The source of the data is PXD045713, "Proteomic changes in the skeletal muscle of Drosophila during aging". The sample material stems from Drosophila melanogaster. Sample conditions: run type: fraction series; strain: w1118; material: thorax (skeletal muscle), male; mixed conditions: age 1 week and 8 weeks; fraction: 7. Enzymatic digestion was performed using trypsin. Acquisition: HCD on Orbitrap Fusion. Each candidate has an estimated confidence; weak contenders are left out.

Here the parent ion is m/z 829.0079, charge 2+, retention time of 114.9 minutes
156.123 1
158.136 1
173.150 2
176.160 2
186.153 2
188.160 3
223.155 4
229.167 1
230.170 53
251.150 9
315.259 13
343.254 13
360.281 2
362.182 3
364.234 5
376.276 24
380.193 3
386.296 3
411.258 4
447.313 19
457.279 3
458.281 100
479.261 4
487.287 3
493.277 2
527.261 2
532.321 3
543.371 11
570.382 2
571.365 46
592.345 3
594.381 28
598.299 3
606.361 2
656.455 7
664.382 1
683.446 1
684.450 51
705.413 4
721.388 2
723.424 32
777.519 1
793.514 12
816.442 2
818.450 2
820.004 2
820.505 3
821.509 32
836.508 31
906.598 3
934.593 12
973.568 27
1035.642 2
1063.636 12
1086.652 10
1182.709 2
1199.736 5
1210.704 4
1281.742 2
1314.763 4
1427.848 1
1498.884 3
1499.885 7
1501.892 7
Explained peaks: {"y1+": 376.28, "y2+": 447.31, "y3+": 594.38, "y4+": 723.42, "y5+": 836.51, "y6+": 973.57, "y6++": 487.29, "y7+": 1086.65, "y8+": 1199.74, "y9+": 1314.76, "b1+": 343.25, "b2+": 458.28, "b3+": 571.37, "b4+": 684.45, "b5+": 821.51, "b5++": 411.26, "b6+": 934.59, "b7+": 1063.64, "b7++": 532.32, "b8+": 1210.70, "b9+": 1281.74, "y4-H2O+": 705.41, "y8-NH3+": 1182.71, "a1+": 315.26, "a3+": 543.37, "a4+": 656.46, "a5+": 793.51, "a6+": 906.60, "a7+": 1035.64, "p-H2O++": 820.00, "int(LH-CO)": 223.16, "int(LH)": 251.15, "int(HLE-H2O)": 362.18, "int(ILH)": 364.23, "int(HLE)": 380.19, "int(DILH)": 479.26, "int(LHLE)": 493.28, "int(HLEF)": 527.26, "tag ion": 230.17, "p-H2O++ M+1": 820.51}
Peptide: [TMT6plex]-IDILHLEFAK[TMT6plex]
Chance of being right: 99%
Monoisotopic mass: 1656.0016 Da; Intensity explained: 91%; From protein: Alpha-actinin, sarcomeric (Actn, P18091); Position in protein: 539-548; Protein's organism: Drosophila melanogaster; Observed mass: 1656.001 Da